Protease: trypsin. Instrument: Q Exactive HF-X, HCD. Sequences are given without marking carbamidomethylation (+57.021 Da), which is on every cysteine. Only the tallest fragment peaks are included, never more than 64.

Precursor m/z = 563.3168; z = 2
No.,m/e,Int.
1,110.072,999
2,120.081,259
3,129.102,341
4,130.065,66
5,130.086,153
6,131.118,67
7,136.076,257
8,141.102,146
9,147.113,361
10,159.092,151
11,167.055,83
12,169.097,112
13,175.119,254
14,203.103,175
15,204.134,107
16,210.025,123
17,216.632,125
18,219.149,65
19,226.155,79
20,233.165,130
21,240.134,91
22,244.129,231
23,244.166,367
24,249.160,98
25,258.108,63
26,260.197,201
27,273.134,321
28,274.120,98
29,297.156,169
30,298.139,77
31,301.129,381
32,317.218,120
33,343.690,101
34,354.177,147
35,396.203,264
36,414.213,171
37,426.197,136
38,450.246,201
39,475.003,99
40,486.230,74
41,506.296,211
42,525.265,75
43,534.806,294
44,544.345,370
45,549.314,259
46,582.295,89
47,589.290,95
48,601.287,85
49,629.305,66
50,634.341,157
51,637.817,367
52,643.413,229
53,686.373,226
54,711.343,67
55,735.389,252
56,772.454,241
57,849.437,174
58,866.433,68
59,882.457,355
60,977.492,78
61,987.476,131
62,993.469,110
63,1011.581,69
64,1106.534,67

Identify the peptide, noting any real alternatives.
1. (pyro)-QK(gg)EVGNILK (very strong, 99%)

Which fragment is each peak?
[(544.345, "y5"), (244.166, "y4^2"), (147.113, "y1"), (129.102, "y1-H2O"), (772.454, "y7"), (643.413, "y6"), (260.197, "y2"), (130.086, "y1-NH3"), (354.177, "b2"), (866.433, "b7")]

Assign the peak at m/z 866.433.
The annotation at m/z 866.433 is b7, which stands for the first 7 residues (QKEVGNI), charge 1+.

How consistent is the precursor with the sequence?
The theoretical value, m/z 563.3168, yields a relative error of +0.1 ppm.

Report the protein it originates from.
Protein required for fusion of vesicles in vesicular transport, alpha-SNAP (A0A0F7SHM4), residues 120 to 128.

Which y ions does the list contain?
y1, y2, y4, y5, y6 and y7.